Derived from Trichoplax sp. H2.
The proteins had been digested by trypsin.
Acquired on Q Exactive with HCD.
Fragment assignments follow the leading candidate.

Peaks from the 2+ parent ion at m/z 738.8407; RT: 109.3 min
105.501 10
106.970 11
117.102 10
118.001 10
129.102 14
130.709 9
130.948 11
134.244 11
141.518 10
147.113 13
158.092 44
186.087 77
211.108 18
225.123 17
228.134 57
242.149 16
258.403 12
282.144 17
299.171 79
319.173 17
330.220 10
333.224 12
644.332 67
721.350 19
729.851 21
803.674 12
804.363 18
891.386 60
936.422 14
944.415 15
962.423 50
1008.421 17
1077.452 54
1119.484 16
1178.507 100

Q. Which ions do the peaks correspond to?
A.
y3 +GSR	319.173
y6 +PEV	644.332
y7 +C[Carbamidomethyl]	804.363
y8 +S	891.386
y9 +A	962.423
y10 +D	1077.452
y11 +T	1178.507
b2 +NA	186.087
b3 +L	299.171
y9-18	944.415
b3-17	282.144
a2	158.092

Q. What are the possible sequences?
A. NALTDASC[Carbamidomethyl]PEVGSR
Conf.: almost certain, 99%